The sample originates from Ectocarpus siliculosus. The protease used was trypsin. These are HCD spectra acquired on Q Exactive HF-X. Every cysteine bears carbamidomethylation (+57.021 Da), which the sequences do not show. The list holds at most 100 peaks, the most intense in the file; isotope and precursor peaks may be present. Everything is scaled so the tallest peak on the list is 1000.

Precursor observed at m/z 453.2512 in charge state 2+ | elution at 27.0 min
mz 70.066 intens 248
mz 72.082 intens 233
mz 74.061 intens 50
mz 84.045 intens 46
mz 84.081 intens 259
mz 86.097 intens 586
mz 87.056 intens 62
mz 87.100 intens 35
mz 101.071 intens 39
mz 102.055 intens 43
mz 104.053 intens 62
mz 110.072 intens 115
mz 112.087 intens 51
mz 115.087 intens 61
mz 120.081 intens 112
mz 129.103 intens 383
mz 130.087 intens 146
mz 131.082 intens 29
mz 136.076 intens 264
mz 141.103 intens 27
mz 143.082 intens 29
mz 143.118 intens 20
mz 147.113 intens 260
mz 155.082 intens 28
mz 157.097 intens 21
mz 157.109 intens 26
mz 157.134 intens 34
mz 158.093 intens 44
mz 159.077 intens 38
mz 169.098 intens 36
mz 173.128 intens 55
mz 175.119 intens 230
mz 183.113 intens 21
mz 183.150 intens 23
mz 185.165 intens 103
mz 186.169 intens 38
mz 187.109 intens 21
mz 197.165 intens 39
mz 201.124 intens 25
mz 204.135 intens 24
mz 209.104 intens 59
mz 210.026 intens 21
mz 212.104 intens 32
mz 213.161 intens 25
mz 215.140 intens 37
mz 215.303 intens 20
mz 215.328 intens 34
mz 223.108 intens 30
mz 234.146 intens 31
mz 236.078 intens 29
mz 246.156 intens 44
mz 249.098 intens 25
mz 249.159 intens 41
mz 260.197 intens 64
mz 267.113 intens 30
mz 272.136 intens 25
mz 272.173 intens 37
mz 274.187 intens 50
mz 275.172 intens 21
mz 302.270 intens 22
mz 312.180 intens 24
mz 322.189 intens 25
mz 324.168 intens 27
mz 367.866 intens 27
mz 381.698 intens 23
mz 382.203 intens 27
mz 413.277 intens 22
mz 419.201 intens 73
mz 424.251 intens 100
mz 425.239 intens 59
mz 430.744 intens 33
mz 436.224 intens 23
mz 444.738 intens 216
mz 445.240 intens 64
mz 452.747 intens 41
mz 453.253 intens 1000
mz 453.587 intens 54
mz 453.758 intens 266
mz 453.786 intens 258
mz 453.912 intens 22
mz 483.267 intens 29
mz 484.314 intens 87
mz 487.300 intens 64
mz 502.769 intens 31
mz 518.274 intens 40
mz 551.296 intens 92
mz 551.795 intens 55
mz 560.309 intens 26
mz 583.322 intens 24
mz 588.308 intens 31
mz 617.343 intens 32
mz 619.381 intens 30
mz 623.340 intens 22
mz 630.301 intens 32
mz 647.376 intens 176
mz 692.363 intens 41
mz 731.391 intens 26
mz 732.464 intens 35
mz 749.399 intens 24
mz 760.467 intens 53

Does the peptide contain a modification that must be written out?
None to report.

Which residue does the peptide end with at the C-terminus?
That is arginine (R).

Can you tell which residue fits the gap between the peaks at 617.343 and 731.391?
The peaks are 114.048 apart, matching asparagine (N) with residue mass 114.043.

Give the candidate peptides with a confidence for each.
RFDVVNR
Chance of being right: 95%

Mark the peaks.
[(72.08, "imm. V"), (87.06, "imm. N"), (112.09, "imm. R-NH3"), (120.08, "imm. F"), (157.11, "y1-H2O"), (158.09, "y1-NH3"), (175.12, "y1"), (272.14, "y2-NH3"), (419.20, "b3"), (444.74, "prec-NH3++"), (445.24, "prec-NH3++ 13C"), (453.25, "prec++"), (453.76, "prec++ 13C"), (487.30, "y4"), (518.27, "b4"), (617.34, "b5"), (731.39, "b6"), (749.40, "y6")]

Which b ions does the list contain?
b3, b4, b5 and b6.

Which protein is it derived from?
SGNH hydrolase-type esterase domain-containing protein (Esi_0163_0050, D7FM38), residues 81 to 87.

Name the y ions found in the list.
y1, y4 and y6.

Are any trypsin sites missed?
The peptide has 1, after R1.